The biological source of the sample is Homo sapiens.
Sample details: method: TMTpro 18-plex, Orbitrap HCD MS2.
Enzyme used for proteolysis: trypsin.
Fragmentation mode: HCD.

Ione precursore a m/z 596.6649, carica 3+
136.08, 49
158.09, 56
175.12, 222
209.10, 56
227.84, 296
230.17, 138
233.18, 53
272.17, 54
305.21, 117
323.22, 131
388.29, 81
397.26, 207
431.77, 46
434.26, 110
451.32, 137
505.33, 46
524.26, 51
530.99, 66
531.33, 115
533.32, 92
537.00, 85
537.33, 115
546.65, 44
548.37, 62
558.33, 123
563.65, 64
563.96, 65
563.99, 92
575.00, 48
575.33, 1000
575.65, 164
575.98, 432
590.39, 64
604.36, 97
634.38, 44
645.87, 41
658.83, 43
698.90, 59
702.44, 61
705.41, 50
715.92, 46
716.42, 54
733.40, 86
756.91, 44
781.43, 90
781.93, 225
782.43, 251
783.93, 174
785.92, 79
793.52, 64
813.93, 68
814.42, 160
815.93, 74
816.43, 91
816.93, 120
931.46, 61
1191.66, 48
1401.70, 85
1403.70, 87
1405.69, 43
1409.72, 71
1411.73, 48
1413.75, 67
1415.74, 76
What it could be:
- (tmtpro)-EVAEM(ox)DSVK(tmtpro)R (confidence 0.90)
Modifications: a TMTpro tag on the N-terminus, oxidation on M5 and a TMTpro tag on K9
Formula: C63[13C]14H132N16[15N]4O25S
Calculated mass: 1786.9744 Da
Error: -0.9 ppm
Share of listed intensity explained: 34%
Bonds covered: 6 of 9
Organism: Homo sapiens
Measured neutral mass: 1786.973 Da
Order not shown by the fragments: M5-D6, S7-K9
Explained peaks:
mz,ion
575.33,precursor-CH4SO+++
175.12,y1
397.26,y4++
305.21,whole tag
434.26,b1
604.36,b3
533.32,b2
816.43,b5-CH4SO
733.40,b4
590.39,y2-NH3
793.52,y4
931.46,b6-CH4SO
158.09,y1-NH3
705.41,a4
1191.66,y8-CH4SO
505.33,a2